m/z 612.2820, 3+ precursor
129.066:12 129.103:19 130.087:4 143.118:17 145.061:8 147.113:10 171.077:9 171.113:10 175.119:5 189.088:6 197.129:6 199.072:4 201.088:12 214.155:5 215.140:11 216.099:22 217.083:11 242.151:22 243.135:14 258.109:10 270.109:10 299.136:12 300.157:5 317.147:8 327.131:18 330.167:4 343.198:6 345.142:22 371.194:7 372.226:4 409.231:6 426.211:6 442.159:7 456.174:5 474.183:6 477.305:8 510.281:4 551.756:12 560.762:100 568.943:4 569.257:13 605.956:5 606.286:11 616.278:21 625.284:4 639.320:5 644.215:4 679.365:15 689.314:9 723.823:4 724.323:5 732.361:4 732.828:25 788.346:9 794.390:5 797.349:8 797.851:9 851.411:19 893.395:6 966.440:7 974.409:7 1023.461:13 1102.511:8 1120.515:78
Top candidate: AGLESGAEPGDGDSDTTKK - 99%
Chemical formula: C73H119N21O34
Calculated monoisotopic mass: 1833.8228 Da
Precursor mass error: +0.7 ppm
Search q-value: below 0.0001
Stretches of unproven order: A1-G2, G6-A7, S14-D15, T16-K18
Assigned peaks:
mz,ion
129.066,b2
129.103,y1-H2O
130.087,y1-NH3
143.118,internal GL-CO
145.061,internal SG
147.113,y1
171.113,internal GL
189.088,internal ES-CO
199.072,internal ES-H2O
201.088,internal AE
214.155,a3
215.140,internal LE-CO
216.099,internal SGA
217.083,internal ES
242.151,b3
243.135,internal LE
258.109,internal GAE
270.109,internal PGD
300.157,internal GLE
327.131,internal PGDG
330.167,internal LES
343.198,a4
345.142,internal ESGA
371.194,b4
426.211,y8²⁺
442.159,internal PGDGD
477.305,y4
551.756,y11-H2O²⁺
560.762,y11²⁺
606.286,prec-H2O³⁺
616.278,y12-H2O²⁺
625.284,y12²⁺
679.365,y6
689.314,y14²⁺
723.823,y15-H2O²⁺
724.323,y15-H2O²⁺ iso1
732.828,y15²⁺
788.346,y16-H2O²⁺
794.390,y7
797.349,y16²⁺
797.851,y16²⁺ iso1
851.411,y8
966.440,y9
1023.461,y10
1102.511,y11-H2O
1120.515,y11

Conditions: Organism: Homo sapiens. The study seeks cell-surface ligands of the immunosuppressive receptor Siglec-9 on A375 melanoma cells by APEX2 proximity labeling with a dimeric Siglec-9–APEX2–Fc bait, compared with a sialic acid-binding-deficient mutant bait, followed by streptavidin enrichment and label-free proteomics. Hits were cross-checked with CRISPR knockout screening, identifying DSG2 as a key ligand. The sample: strain: A375 melanoma cell line; material: cells; extract: streptavidin enrichment of biotinylated proteins. Proteins were subjected to digestion with trypsin. The instrument was Q Exactive, and the fragmentation method was HCD.